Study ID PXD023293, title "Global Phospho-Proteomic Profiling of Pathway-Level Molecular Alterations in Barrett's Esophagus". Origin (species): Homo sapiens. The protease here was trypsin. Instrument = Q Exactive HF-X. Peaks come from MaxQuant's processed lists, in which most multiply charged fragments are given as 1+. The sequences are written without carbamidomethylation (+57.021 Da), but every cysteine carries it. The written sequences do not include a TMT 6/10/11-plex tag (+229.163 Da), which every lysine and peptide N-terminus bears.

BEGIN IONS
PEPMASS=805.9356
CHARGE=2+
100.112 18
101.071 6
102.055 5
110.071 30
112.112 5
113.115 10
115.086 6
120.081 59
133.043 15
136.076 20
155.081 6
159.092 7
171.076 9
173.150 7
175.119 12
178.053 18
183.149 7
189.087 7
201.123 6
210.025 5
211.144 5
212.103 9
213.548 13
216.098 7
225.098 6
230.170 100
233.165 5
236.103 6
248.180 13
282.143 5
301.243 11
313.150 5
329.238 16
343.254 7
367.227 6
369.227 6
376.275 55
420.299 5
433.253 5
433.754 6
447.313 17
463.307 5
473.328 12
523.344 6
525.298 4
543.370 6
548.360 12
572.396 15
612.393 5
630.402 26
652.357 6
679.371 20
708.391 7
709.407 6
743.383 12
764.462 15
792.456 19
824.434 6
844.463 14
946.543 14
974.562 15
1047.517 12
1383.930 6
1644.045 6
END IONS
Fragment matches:
230.17,tag ion
376.28,y1
329.24,b1
301.24,a1
101.07,imm(Q)
102.06,imm(E)
Candidate: VLGNQM[Oxidation]MSEK [30%] / VLGNQMM[Oxidation]SEK [25%] / something unlisted [45%]
The fragments leave the site open.